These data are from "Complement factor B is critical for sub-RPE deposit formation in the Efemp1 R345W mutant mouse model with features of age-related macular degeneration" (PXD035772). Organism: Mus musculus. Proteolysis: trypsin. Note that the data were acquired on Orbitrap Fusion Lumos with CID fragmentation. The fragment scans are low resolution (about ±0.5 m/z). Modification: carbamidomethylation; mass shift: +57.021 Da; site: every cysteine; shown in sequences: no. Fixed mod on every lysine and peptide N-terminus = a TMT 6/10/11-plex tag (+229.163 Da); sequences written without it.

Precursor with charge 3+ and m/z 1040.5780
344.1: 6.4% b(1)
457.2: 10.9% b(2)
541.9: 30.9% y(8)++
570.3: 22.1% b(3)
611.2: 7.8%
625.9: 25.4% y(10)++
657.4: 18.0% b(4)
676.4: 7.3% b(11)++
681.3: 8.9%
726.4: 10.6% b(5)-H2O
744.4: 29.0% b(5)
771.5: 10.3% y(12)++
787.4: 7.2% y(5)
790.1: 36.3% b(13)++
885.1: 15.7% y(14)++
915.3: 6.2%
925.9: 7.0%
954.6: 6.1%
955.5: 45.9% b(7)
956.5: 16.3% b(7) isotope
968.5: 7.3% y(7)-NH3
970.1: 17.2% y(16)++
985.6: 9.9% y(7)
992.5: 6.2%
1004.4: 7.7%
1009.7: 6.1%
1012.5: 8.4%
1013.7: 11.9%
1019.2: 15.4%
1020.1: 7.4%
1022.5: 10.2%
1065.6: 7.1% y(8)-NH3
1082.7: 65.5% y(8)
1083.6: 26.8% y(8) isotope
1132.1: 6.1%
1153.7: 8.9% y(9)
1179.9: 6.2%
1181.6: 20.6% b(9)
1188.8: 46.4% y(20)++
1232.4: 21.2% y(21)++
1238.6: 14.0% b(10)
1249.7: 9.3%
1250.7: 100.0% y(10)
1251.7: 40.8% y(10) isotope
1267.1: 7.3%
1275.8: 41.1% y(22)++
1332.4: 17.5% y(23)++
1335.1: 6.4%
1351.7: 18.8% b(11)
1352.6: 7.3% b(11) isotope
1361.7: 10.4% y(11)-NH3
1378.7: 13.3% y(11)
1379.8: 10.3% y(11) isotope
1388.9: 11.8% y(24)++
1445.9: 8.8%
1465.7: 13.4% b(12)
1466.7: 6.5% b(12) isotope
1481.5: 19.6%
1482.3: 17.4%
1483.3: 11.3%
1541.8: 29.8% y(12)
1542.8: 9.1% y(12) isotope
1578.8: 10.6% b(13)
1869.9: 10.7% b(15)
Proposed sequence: NLLSSPNPEGINIYQPAPPTGPTRK (99%)
Elemental formula: C134[13C]8H229N35[15N]2O41 | Error: -1.9 ppm | Explained intensity: 82% | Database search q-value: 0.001 | Taxon: Mus musculus | Neutral mass: 3118.712 Da